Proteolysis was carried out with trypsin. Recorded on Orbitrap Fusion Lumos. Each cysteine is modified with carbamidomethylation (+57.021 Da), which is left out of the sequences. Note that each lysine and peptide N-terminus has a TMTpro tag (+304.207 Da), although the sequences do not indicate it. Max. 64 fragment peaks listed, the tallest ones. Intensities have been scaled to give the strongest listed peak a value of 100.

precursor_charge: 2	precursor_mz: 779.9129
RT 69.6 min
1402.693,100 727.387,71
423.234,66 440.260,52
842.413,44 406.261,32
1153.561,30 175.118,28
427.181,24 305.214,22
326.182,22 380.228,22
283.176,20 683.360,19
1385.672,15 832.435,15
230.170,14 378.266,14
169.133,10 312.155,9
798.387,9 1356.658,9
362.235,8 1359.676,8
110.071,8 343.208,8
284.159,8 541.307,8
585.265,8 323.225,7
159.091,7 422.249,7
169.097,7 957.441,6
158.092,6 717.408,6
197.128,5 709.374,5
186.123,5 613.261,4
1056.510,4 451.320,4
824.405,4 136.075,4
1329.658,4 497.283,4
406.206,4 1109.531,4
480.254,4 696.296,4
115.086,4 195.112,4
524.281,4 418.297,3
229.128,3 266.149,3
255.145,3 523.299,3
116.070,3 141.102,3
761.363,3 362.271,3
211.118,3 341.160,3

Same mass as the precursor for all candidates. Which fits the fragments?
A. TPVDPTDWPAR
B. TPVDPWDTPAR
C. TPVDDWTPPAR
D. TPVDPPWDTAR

Candidate C. Matched fragment ions of the b and y series: 8 for A, 8 for B, 12 for C and 7 for D.

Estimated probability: 99%
Annotation:
internal PA-CO	141.102
y1-NH3	158.092
imm. W	159.091
internal PA	169.097
internal PV-CO	169.133
y1	175.118
internal PP	195.112
internal PV	197.128
y2-NH3	229.128
internal PPA	266.149
tag ion	305.214
internal PVD	312.155
y3-NH3	326.182
y3	343.208
a1	378.266
b1	406.261
y4-H2O	422.249
y4-NH3	423.234
internal PVDD	427.181
y4	440.260
y5-H2O	523.299
y5-NH3	524.281
y5	541.307
internal PVDDW	613.261
y6-H2O	709.374
b4	717.408
y6	727.387
y7-H2O	824.405
b5	832.435
y7	842.413
y8	957.441
y9	1056.510
y10	1153.561